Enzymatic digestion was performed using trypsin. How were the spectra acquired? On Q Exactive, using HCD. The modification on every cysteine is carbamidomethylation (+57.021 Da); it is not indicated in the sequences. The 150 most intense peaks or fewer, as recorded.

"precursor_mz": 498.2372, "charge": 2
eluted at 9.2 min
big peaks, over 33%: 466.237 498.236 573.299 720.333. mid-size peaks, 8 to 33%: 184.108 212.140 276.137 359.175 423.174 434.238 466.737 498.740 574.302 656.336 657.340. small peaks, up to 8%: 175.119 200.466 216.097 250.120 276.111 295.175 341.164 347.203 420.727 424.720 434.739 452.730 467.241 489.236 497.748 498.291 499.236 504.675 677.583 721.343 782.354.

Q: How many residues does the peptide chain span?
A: Peptide length = 8 residues.

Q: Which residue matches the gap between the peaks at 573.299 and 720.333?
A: The observed gap, 147.034, agrees with the residue mass of methionine (M) with oxidation, 147.035.

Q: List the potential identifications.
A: M(ox)KM(ox)PETAR, probability 99%

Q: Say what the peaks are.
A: 175.12 -> y1 | 347.20 -> y3 | 573.30 -> y5 | 720.33 -> y6 | 424.72 -> y7^2 | 276.14 -> b2 | 423.17 -> b3 | 656.34 -> y6-CH4SO | 212.14 -> b2-CH4SO | 359.18 -> b3-CH4SO | 466.24 -> precursor-CH4SO^2 | 489.24 -> precursor-H2O^2 | 498.24 -> precursor^2 | 466.74 -> precursor-CH4SO^2 13C | 467.24 -> precursor-CH4SO^2 13C2 | 498.74 -> precursor^2 13C | 574.30 -> y5 13C | 657.34 -> y6-CH4SO 13C | 721.34 -> y6 13C

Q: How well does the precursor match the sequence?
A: A theoretical m/z of 498.2361 puts the error at +2.3 ppm.

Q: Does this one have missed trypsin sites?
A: 1 missed: after K2.